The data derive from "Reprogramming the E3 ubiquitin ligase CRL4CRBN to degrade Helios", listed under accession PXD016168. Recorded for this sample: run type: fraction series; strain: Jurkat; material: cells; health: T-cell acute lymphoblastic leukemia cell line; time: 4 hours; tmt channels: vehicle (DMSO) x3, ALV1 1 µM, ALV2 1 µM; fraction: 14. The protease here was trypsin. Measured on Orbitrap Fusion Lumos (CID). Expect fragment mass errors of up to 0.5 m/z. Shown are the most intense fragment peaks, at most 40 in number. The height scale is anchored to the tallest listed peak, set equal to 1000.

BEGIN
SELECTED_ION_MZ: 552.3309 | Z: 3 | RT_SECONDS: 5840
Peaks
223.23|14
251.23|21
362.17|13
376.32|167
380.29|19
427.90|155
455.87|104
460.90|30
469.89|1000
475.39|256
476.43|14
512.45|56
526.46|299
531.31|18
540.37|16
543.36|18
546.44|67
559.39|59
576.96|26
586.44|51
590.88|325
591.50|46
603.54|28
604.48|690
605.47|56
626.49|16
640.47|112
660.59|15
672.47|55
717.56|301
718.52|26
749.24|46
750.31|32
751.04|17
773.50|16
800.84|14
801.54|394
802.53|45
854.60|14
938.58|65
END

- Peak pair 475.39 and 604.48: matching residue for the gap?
  The residue matching the gap of 129.09 is glutamate (E), residue mass 129.04.

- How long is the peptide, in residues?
  10 residues in total.

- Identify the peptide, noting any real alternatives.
  (tmt)-SLELEHIEVK(tmt)
ID confidence: 99%

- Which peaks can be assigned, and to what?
  469.89 [b6++], 604.48 [y3], 801.54 [b5], 590.88 [b8++], 717.56 [y4], 526.46 [b7++], 475.39 [y2], 376.32 [y1], 427.90 [y5++], 640.47 [b9++], 546.44 [precursor-H2O+++], 938.58 [b6], 559.39 [b3], 605.47 [y3 M+1], 672.47 [b4], 586.44 [y3-H2O], 802.53 [b5 M+1], 460.90 [b6-H2O++], 718.52 [y4 M+1], 854.60 [y5], 476.43 [y2 M+1]

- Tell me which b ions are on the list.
  b3, b4, b5, b6, b7, b8 and b9.

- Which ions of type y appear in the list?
  y1, y2, y3, y4 and y5.

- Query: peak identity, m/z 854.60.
  At m/z 854.60 the ion is y5, which denotes the last 5 residues (HIEVK), charge 1+.